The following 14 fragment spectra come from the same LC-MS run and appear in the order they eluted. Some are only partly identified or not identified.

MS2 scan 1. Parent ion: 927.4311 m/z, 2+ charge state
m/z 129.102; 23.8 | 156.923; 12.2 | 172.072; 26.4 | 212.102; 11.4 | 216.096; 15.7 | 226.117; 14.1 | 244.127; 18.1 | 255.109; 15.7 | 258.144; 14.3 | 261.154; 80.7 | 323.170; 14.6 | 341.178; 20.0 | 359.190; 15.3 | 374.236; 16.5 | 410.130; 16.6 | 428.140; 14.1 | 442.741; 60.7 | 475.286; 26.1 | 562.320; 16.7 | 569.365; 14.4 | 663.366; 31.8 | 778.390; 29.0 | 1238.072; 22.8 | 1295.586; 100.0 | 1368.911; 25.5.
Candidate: GNTN(deam)GISSTQNDTSTINK picked at isotope +1
Assignment confidence: very likely
Intensity explained: 65% | Backbone bonds with an ion: 8 of 17 | Precursor neutral mass: 1852.848 Da (M+1 peak)
Fragment matches: y2 = 261.154; y3 = 374.236; y4 = 475.286; y5 = 562.320; y6 = 663.366; y7 = 778.390; y12 = 1295.586; b2 = 172.072; y1-H2O = 129.102; y2-NH3 = 244.127; b3-H2O = 255.109; b5-NH3 = 428.140; int(NT) = 216.096; int(GIS) = 258.144

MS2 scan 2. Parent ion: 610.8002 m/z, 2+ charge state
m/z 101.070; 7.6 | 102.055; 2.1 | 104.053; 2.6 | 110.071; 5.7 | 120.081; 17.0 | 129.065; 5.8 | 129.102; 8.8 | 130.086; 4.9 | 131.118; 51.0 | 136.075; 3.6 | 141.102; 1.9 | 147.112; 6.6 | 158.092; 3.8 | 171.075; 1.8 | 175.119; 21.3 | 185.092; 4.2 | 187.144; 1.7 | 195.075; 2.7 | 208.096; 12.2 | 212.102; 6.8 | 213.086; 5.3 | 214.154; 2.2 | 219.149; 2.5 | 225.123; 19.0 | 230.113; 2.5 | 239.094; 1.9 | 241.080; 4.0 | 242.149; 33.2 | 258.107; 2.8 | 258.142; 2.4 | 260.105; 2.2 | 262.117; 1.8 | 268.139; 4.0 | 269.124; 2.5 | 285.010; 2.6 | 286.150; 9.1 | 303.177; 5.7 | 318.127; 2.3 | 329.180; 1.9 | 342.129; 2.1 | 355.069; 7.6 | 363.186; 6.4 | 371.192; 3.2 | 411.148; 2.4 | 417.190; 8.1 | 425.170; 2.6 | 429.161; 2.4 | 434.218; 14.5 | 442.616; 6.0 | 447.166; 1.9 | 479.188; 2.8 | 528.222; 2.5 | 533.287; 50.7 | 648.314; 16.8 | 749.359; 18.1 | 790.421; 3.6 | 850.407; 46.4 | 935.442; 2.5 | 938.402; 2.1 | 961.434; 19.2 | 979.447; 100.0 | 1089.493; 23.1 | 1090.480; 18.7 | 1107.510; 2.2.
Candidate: LQETTDVMQR
Assignment confidence: near certain
Intensity explained: 68% | Backbone bonds with an ion: 9 of 9 | Precursor neutral mass: 1219.586 Da | Peptide ends: one end was not made by the enzyme
Fragment matches: y1 = 175.119; y2 = 303.177; y3 = 434.218; y4 = 533.287; y5 = 648.314; y6 = 749.359; y7 = 850.407; y8 = 979.447; y9 = 1107.510; b2 = 242.149; b3 = 371.192; y1-NH3 = 158.092; y2-NH3 = 286.150; y3-NH3 = 417.190; y8-H2O = 961.434; y9-H2O = 1089.493; y9-NH3 = 1090.480; b2-NH3 = 225.123; a2 = 214.154; int(QE-CO) = 230.113; int(QE) = 258.107; int(MQ) = 260.105; int(TTD) = 318.127; immonium Q = 101.070; immonium E = 102.055; immonium M = 104.053

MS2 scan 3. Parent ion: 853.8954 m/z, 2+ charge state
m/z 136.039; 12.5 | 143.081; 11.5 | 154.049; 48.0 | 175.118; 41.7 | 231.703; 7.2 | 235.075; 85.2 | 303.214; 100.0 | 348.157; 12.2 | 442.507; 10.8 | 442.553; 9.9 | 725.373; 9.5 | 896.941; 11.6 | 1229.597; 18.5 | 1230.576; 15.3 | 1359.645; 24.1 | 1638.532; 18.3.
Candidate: SM(ox)IESYNNLYGDKR picked at isotope +1
Assignment confidence: very likely
Intensity explained: 59% | Backbone bonds with an ion: 5 of 13 | Precursor neutral mass: 1705.776 Da (M+1 peak)
Fragment matches: y1 = 175.118; y2 = 303.214; y10 = 1229.597; b2 = 235.075; b3 = 348.157

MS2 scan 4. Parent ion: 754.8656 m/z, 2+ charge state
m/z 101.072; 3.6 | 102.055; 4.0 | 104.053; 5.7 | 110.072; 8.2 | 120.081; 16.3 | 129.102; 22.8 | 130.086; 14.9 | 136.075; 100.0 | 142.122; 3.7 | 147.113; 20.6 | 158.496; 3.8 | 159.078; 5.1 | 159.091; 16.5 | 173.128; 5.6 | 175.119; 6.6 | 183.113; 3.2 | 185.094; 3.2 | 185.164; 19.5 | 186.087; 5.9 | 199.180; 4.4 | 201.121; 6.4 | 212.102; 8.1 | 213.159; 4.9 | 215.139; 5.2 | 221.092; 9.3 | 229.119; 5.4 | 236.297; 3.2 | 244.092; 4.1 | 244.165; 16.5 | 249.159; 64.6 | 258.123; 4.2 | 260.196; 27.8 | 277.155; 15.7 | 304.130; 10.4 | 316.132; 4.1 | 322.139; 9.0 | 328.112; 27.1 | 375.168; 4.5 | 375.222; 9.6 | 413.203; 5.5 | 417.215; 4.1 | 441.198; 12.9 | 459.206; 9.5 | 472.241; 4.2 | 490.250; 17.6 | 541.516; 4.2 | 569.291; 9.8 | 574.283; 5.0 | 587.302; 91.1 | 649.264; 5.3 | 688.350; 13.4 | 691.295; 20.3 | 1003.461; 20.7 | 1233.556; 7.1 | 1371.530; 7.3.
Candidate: IYGTAWETPN(deam)DLK
Assignment confidence: near certain
Intensity explained: 70% | Backbone bonds with an ion: 7 of 12 | Precursor neutral mass: 1507.717 Da
Fragment matches: y1 = 147.113; y2 = 260.196; y3 = 375.222; y4 = 490.250; y5 = 587.302; y6 = 688.350; b2 = 277.155; y1-H2O = 129.102; y1-NH3 = 130.086; y4-H2O = 472.241; y5-H2O = 569.291; b4-H2O = 417.215; a2 = 249.159; int(GT) = 159.078; int(DL-CO) = 201.121; int(YG) = 221.092; int(DL) = 229.119; int(AW) = 258.123; int(YGT-H2O) = 304.130; int(YGT) = 322.139; int(PN(deam)D) = 328.112; int(PN(deam)DL) = 441.198; immonium E = 102.055; immonium Y = 136.075; immonium W = 159.091

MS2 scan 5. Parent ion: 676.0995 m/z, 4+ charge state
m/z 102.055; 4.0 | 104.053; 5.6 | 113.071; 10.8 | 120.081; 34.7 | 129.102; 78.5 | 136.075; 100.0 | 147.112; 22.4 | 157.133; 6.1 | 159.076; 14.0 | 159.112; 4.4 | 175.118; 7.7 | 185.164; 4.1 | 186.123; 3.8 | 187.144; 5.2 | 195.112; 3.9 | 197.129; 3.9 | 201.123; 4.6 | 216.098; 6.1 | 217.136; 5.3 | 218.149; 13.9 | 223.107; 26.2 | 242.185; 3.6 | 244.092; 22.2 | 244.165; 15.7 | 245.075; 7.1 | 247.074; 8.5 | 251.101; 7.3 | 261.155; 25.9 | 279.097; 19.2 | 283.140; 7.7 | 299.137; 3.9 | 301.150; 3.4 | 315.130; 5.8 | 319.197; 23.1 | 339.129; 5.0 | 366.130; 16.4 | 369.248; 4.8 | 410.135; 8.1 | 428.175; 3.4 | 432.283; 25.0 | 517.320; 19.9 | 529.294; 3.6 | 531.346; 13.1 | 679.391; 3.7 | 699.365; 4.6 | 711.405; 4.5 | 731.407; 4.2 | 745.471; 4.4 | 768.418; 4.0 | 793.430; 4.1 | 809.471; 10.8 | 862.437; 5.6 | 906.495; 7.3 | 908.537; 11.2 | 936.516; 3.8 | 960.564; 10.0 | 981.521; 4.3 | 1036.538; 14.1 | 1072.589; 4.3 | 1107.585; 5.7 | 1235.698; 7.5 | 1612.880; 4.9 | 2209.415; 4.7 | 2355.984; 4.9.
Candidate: ASYDMIKDELN(deam)GKFQGGTTLVLTAK
Assignment confidence: very likely
Other possibilities: ASYDMIKDELNGKFQ(deam)GGTTLVLTAK, long shot
Intensity explained: 53% | Backbone bonds with an ion: 10 of 24 | Precursor neutral mass: 2700.369 Da
Fragment matches for the first candidate: y1 = 147.112; y2 = 218.149; y3 = 319.197; y4 = 432.283; y5 = 531.346; y7 = 745.471; y10 = 960.564; y12 = 1235.698; y15 2+ = 768.418; b2 = 159.076; y1-H2O = 129.102; y2-NH3 = 201.123; int(GGT) = 216.098; int(N(deam)GK) = 301.150; int(SYD) = 366.130; int(YDM) = 410.135; immonium E = 102.055; immonium M = 104.053; immonium F = 120.081; immonium Y = 136.075

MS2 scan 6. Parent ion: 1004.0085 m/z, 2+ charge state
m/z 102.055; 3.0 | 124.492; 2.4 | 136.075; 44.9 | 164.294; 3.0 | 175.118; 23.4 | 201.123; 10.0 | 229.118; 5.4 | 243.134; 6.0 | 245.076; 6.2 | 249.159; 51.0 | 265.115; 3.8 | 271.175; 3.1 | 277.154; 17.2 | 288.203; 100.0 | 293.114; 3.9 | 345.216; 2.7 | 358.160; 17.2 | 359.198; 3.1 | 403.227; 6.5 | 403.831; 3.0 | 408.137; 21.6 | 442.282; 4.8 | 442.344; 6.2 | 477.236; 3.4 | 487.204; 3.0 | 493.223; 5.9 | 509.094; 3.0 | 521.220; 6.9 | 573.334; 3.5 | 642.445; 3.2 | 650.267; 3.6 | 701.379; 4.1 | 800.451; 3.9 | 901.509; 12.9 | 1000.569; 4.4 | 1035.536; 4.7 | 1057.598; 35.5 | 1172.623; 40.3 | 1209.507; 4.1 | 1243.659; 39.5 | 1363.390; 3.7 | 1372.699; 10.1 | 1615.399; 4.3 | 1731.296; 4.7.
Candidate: IYEDLEAN(deam)GVTVQAVDIR picked at isotope +1
Assignment confidence: very likely
Intensity explained: 87% | Backbone bonds with an ion: 13 of 17 | Precursor neutral mass: 2006.002 Da (M+1 peak)
Fragment matches: y1 = 175.118; y2 = 288.203; y3 = 403.227; y5 = 573.334; y7 = 800.451; y8 = 901.509; y9 = 1000.569; y10 = 1057.598; y11 = 1172.623; y12 = 1243.659; y13 = 1372.699; b2 = 277.154; b4 = 521.220; y2-NH3 = 271.175; a2 = 249.159; int(VT) = 201.123; int(DL) = 229.118; int(LE) = 243.134; int(ED) = 245.076; int(YE-CO) = 265.115; int(YE) = 293.114; int(EDL) = 358.160; int(YED) = 408.137; int(EDLE) = 487.204; immonium E = 102.055; immonium Y = 136.075

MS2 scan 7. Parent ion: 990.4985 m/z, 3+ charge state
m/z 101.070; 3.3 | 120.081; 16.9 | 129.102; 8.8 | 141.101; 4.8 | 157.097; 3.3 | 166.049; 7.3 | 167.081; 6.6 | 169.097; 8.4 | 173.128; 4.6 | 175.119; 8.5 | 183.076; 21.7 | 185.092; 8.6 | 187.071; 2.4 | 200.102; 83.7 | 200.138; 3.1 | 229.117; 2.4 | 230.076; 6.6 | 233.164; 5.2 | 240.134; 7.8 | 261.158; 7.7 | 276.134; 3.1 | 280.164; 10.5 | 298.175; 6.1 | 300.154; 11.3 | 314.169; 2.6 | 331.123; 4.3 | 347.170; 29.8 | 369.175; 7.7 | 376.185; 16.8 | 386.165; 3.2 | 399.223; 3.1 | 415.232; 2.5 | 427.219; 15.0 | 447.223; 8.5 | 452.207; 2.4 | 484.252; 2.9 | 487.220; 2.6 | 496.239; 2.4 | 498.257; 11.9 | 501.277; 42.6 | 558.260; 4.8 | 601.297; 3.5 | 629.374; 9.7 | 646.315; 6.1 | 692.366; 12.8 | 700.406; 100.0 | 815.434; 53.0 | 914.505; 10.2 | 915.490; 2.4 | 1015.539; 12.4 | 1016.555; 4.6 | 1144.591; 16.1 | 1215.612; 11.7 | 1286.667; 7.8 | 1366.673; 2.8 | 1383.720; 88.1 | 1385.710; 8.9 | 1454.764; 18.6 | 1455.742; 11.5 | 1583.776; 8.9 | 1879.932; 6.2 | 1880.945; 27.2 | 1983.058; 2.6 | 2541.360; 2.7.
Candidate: AQFLDALNDTPSLEAPAAETVN(deam)AKPSAAR
Assignment confidence: near certain
Intensity explained: 92% | Backbone bonds with an ion: 17 of 28 | Precursor neutral mass: 2968.474 Da
Fragment matches: y1 = 175.119; y5 = 501.277; y6 = 629.374; y7 = 700.406; y8 = 815.434; y9 = 914.505; y10 = 1015.539; y11 = 1144.591; y12 = 1215.612; y13 = 1286.667; y14 = 1383.720; y14 2+ = 692.366; y15 = 1454.764; y16 = 1583.776; y19 = 1880.945; y27 2+ = 1385.710; b2 = 200.102; b3 = 347.170; b6 = 646.315; y5-NH3 = 484.252; y8-H2O 2+ = 399.223; y14-NH3 = 1366.673; b2-NH3 = 183.076; b5-NH3 = 558.260; int(AP-CO) = 141.101; int(PS-CO) = 157.097; int(PS-H2O) = 167.081; int(AP) = 169.097; int(PS) = 185.092; int(DA) = 187.071; int(AK) = 200.138; int(LD) = 229.117; int(ND) = 230.076; int(FL-CO) = 233.164; int(APA) = 240.134; int(FL) = 261.158; int(QF) = 276.134; int(PSL-H2O) = 280.164; int(PSL) = 298.175; int(LDA) = 300.154; int(LEA) = 314.169; int(NDT) = 331.123; int(EAPA) = 369.175; int(FLD) = 376.185; int(PSLE) = 427.219; int(FLDA) = 447.223; int(PSLEA) = 498.257; immonium Q = 101.070; immonium F = 120.081

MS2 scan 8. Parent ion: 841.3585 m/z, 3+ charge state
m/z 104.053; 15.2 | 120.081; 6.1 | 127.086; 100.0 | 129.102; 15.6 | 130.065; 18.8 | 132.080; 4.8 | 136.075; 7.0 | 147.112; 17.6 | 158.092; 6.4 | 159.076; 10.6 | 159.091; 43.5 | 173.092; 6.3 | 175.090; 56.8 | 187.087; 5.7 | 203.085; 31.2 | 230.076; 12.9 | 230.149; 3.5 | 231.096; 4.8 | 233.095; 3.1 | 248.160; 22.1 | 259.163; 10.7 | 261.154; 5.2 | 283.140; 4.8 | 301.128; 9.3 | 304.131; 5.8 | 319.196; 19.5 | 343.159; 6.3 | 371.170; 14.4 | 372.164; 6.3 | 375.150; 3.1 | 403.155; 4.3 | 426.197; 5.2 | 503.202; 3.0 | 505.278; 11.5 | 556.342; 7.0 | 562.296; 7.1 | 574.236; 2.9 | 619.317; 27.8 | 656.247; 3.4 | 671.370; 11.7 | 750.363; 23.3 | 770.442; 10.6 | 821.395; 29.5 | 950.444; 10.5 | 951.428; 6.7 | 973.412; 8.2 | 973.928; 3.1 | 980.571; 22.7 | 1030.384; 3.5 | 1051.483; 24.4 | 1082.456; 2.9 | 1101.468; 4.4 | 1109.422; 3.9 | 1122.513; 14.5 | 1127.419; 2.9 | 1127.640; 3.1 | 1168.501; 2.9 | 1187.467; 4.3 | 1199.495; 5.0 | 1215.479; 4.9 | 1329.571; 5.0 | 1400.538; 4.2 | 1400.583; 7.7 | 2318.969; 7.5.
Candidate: AMTGTDGSTWNANAATEAMGGWATK and a sodium ion in place of a proton (+21.982 Da), position not fixed by the fragments
Assignment confidence: very likely
Precursor neutral mass: 2521.054 Da
Fragment matches: y1 = 147.112; y2 = 248.160; y3 = 319.196; y4 = 505.278; y5 = 562.296; y6 = 619.317; y7 = 750.363; y8 = 821.395; y9 = 950.444; y10 = 1051.483; y11 = 1122.513; b2 = 203.085; b3 = 304.131; b10 = 1030.384; b12 = 1215.479; b14 = 1400.538; y1-H2O = 129.102; y2-H2O = 230.149; y22-NH3 2+ = 1101.468; a2 = 175.090; a12 = 1187.467; int(TG) = 159.076; int(AT) = 173.092; int(TE) = 231.096; int(MT) = 233.095; int(WN) = 301.128; int(WNA) = 372.164; immonium M = 104.053; immonium W = 159.091

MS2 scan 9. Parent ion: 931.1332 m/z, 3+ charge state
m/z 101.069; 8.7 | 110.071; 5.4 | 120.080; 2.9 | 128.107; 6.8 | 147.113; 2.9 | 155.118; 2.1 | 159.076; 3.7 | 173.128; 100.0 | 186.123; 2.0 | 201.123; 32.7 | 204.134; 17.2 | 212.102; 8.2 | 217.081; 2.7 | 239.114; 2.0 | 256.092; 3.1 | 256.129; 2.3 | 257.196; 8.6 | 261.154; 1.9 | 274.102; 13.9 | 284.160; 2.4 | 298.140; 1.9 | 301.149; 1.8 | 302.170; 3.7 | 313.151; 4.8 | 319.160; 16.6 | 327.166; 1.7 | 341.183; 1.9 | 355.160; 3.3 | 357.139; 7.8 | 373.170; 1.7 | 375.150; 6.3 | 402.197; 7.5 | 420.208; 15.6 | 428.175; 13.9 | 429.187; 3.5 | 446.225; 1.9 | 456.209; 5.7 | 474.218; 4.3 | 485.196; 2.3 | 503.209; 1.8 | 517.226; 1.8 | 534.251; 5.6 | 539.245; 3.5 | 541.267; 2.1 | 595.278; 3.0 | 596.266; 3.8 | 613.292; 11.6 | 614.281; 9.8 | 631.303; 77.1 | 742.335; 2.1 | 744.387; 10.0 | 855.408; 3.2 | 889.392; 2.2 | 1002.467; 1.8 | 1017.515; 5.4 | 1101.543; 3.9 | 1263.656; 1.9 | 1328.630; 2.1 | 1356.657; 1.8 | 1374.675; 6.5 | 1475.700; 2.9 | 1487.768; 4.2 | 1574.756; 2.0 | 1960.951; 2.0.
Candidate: TVTGDTVLNNQTHFFVSSVIPNTN(deam)GK
Assignment confidence: very likely
Intensity explained: 81% | Backbone bonds with an ion: 12 of 25 | Precursor neutral mass: 2790.378 Da
Fragment matches: y1 = 147.113; y2 = 204.134; y3 = 319.160; y4 = 420.208; y5 = 534.251; y6 = 631.303; y7 = 744.387; y10 = 1017.515; y12 = 1263.656; b2 = 201.123; b3 = 302.170; b5 = 474.218; y2-H2O = 186.123; y3-H2O = 301.149; y4-H2O = 402.197; y5-NH3 = 517.226; y6-H2O = 613.292; y6-NH3 = 614.281; b3-H2O = 284.160; b4-H2O = 341.183; b5-H2O = 456.209; a2 = 173.128; a5 = 446.225; int(TG) = 159.076; int(PN) = 212.102; int(DT) = 217.081; int(TH) = 239.114; int(TGD-H2O) = 256.092; int(TGD) = 274.102; int(PNT) = 313.151; int(VTGD) = 373.170; int(TGDT) = 375.150; int(PNTN(deam)) = 428.175; int(PNTN(deam)G) = 485.196; immonium H = 110.071; immonium F = 120.080

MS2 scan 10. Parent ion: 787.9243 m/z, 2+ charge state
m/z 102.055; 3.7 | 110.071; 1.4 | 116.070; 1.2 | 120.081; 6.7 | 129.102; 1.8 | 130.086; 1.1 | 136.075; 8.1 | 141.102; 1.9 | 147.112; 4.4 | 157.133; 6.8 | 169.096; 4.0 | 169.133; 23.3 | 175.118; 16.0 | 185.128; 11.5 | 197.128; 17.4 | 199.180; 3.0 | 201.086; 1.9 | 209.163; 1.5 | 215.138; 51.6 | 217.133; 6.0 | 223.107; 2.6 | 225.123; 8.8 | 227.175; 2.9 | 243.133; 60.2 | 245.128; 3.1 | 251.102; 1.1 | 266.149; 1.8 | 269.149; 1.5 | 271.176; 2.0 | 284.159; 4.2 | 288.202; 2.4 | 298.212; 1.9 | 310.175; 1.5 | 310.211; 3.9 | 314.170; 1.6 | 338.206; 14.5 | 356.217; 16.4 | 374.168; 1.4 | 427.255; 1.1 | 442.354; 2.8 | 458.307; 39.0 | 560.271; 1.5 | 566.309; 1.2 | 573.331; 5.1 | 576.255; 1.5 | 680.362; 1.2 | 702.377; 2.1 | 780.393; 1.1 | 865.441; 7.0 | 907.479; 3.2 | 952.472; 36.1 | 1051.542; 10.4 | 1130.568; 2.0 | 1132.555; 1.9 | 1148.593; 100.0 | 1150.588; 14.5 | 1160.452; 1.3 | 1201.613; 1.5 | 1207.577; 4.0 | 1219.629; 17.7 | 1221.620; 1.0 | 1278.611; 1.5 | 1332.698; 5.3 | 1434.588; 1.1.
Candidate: ELLAPVSYEN(deam)GILR
Assignment confidence: near certain
Intensity explained: 85% | Backbone bonds with an ion: 11 of 13 | Precursor neutral mass: 1573.834 Da
Fragment matches: y1 = 175.118; y2 = 288.202; y4 = 458.307; y5 = 573.331; y6 = 702.377; y7 = 865.441; y8 = 952.472; y9 = 1051.542; y10 = 1148.593; y11 = 1219.629; b2 = 243.133; b3 = 356.217; b4 = 427.255; y2-NH3 = 271.176; y11-H2O = 1201.613; b2-H2O = 225.123; b3-H2O = 338.206; a1 = 102.055; a2 = 215.138; int(AP-CO) = 141.102; int(LA-CO) = 157.133; int(AP) = 169.096; int(PV-CO) = 169.133; int(LA) = 185.128; int(PV) = 197.128; int(LL-CO) = 199.180; int(SY-CO) = 223.107; int(LL) = 227.175; int(SY) = 251.102; int(PVS-H2O) = 266.149; int(PVS) = 284.159; int(LLA) = 298.212; immonium Y = 136.075

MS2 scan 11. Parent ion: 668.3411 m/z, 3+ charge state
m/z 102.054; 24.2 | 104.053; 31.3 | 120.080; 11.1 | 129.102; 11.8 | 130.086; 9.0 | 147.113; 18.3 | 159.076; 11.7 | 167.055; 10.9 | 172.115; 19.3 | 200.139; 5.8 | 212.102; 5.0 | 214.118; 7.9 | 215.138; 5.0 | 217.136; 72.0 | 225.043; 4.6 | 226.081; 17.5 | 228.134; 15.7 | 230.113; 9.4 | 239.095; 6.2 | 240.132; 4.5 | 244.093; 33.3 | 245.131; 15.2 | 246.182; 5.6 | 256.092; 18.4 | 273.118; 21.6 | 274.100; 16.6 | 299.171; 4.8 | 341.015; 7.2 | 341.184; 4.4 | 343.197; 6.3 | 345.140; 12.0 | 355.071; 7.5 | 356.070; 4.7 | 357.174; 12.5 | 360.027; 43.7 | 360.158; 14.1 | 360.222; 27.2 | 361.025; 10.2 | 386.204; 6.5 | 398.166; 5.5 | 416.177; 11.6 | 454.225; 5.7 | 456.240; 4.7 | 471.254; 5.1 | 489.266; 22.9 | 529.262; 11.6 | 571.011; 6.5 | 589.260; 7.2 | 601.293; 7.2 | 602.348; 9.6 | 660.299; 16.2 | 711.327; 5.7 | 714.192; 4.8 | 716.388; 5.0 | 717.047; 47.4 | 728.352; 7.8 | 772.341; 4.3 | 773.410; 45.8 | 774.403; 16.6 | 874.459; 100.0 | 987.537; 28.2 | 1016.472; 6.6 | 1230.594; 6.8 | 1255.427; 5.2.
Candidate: MLDSAAALN(deam)QITGNIENVK
Assignment confidence: likely
Other possibilities: MLDSAAALNQ(deam)ITGNIENVK, long shot
Precursor neutral mass: 2002.001 Da
Fragment matches for the first candidate: y1 = 147.113; y2 = 246.182; y3 = 360.222; y4 = 489.266; y5 = 602.348; y6 = 716.388; y7 = 773.410; y8 = 874.459; y9 = 987.537; b2 = 245.131; b3 = 360.158; b6 = 589.260; b7 = 660.299; b10 = 1016.472; b12 = 1230.594; y1-H2O = 129.102; y1-NH3 = 130.086; y3-NH3 = 343.197; y4-H2O = 471.254; a2 = 217.136; int(SA) = 159.076; int(NI-CO) = 200.139; int(SAA-H2O) = 212.102; int(NV) = 214.118; int(IT) = 215.138; int(NI) = 228.134; int(SAA) = 230.113; int(N(deam)Q) = 244.093; int(DSA-H2O) = 256.092; int(TGN) = 273.118; int(DSA) = 274.100; int(DSAA) = 345.140; int(LN(deam)Q) = 357.174; int(ITGN) = 386.204; int(IENV) = 456.240; immonium E = 102.054; immonium M = 104.053

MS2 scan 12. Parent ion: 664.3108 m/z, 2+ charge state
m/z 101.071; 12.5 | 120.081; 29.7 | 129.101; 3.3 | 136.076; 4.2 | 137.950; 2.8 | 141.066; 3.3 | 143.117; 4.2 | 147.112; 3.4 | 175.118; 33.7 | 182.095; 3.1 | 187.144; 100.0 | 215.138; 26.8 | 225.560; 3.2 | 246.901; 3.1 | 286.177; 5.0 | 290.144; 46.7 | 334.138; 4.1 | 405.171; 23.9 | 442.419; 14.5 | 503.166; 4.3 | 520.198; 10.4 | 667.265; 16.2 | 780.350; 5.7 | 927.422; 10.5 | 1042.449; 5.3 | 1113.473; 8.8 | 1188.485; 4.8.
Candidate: TLADFLFN(deam)DDR
Assignment confidence: near certain
Intensity explained: 84% | Backbone bonds with an ion: 9 of 10 | Precursor neutral mass: 1326.607 Da
Fragment matches: y1 = 175.118; y2 = 290.144; y3 = 405.171; y4 = 520.198; y5 = 667.265; y5 2+ = 334.138; y6 = 780.350; y7 = 927.422; y8 = 1042.449; y9 = 1113.473; b2 = 215.138; b3 = 286.177; y4-NH3 = 503.166; a2 = 187.144; immonium F = 120.081

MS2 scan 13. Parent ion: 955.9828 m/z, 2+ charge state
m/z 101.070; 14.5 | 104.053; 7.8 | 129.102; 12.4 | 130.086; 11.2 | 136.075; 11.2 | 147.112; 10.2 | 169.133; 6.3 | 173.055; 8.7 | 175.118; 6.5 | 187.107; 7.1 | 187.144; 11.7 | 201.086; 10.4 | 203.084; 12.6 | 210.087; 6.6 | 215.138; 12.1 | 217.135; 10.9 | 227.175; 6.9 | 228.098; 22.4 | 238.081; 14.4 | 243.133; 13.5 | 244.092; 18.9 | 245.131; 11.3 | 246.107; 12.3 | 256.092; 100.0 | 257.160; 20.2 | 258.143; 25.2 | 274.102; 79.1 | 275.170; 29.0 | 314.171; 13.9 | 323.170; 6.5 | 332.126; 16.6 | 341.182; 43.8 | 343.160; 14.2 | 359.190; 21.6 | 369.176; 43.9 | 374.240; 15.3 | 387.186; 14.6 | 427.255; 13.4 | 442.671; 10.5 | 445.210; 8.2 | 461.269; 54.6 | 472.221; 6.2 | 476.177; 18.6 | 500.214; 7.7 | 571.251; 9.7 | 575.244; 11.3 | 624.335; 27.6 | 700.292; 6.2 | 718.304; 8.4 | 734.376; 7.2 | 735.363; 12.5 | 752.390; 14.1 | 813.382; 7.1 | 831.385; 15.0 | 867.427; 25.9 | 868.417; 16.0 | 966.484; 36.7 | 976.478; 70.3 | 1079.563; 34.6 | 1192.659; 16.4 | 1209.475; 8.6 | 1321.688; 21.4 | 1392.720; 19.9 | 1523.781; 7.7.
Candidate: N(deam)GTIMAELLVDQYSVQK picked at isotope +1
Assignment confidence: very likely
Intensity explained: 79% | Backbone bonds with an ion: 15 of 16 | Precursor neutral mass: 1909.951 Da (M+1 peak)
Fragment matches: y1 = 147.112; y2 = 275.170; y3 = 374.240; y4 = 461.269; y5 = 624.335; y6 = 752.390; y7 = 867.427; y8 = 966.484; y9 = 1079.563; y10 = 1192.659; y11 = 1321.688; y12 = 1392.720; y13 = 1523.781; b2 = 173.055; b3 = 274.102; b4 = 387.186; b7 = 718.304; b8 = 831.385; y1-H2O = 129.102; y1-NH3 = 130.086; y2-H2O = 257.160; y2-NH3 = 258.143; y6-H2O = 734.376; y6-NH3 = 735.363; b3-H2O = 256.092; b4-H2O = 369.176; b5-H2O = 500.214; b6-H2O = 571.251; b7-H2O = 700.292; b8-H2O = 813.382; a3 = 246.107; a4 = 359.190; int(SV) = 187.107; int(TI-CO) = 187.144; int(AE) = 201.086; int(MA) = 203.084; int(TI) = 215.138; int(IM-CO) = 217.135; int(LL) = 227.175; int(EL) = 243.133; int(DQ) = 244.092; int(IM) = 245.131; int(AEL) = 314.171; int(MAE) = 332.126; int(VDQ) = 343.160; int(AELL) = 427.255; int(IMAE) = 445.210; immonium Q = 101.070; immonium M = 104.053; immonium Y = 136.075

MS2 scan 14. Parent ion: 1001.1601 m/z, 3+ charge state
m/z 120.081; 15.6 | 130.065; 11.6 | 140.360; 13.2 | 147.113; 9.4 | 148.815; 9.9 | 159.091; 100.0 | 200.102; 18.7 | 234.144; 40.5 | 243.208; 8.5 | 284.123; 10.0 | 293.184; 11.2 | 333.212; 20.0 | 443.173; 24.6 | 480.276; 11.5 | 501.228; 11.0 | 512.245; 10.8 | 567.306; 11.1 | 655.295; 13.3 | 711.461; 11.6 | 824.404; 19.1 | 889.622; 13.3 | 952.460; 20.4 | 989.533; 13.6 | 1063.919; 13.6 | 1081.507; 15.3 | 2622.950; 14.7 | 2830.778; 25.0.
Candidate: ETAAQTAAAQITDISWM(ox)IEQADASFVSK picked at isotope +2
Assignment confidence: very likely
Intensity explained: 63% | Backbone bonds with an ion: 9 of 27 | Precursor neutral mass: 3000.458 Da (M+2 peak)
Fragment matches: y1 = 147.113; y2 = 234.144; y3 = 333.212; y4 = 480.276; y5 = 567.306; y8 = 824.404; y9 = 952.460; y10 = 1081.507; b5 = 501.228; b3-H2O = 284.123; b7-H2O = 655.295; int(AQ) = 200.102; immonium F = 120.081; immonium W = 159.091

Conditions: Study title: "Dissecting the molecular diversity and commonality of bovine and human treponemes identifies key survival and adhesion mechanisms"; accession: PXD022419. The proteins had been digested by trypsin. For these measurements the instrument was Q Exactive.